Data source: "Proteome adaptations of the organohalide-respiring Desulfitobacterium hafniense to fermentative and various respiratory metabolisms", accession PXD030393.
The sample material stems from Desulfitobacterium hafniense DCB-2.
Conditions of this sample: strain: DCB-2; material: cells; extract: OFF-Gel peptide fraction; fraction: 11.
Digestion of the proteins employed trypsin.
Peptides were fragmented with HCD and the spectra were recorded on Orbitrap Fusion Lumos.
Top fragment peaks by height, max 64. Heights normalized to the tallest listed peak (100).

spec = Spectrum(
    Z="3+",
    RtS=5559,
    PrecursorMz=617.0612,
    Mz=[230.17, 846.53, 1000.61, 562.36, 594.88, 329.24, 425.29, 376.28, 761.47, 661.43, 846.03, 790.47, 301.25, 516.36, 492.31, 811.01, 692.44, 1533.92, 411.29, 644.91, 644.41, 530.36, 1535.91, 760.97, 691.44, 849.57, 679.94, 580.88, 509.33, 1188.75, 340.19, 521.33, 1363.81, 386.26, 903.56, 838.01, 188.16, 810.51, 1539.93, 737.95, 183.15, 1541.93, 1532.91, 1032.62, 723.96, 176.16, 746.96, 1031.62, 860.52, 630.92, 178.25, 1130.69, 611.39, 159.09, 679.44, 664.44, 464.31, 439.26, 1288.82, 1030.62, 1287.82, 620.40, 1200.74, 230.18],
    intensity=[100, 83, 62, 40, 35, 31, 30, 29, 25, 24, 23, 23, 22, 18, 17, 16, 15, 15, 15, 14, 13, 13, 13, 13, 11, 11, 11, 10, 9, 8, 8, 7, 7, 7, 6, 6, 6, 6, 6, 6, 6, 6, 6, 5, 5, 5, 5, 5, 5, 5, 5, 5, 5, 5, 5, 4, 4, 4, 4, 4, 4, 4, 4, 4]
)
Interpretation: (tmt)-VYK(tmt)PIEVWK(tmt)
Estimated probability: 99%
Calculated mass: 1848.1482 Da
Matched intensity: 57%
Backbone bonds with an ion: 8 of 8
Protein match: Nuclease SbcCD subunit D (sbcD, B8FW37)
Location: 290-298
Protein's organism: Desulfitobacterium hafniense
Neutral mass: 1848.162 Da
Order not fixed by the main ion series: none
Annotation: y1 at 376.28 | y2 at 562.36 | y3 at 661.43 | y4 at 790.47 | y5 at 903.56 | y6 at 1000.61 | y7^2+ at 679.44 | y8^2+ at 760.97 | b1 at 329.24 | b2 at 492.31 | b3 at 849.57 | b3^2+ at 425.29 | b5^2+ at 530.36 | b6 at 1188.75 | b6^2+ at 594.88 | b7 at 1287.82 | b7^2+ at 644.41 | a1 at 301.25 | a2 at 464.31 | PIE internal at 340.19 | PIEV internal at 439.26 | YK(tmt) internal at 521.33 | immonium W at 159.09 | cleaved tag at 230.17 | b7^2+ 13C at 644.91 | b7 13C at 1288.82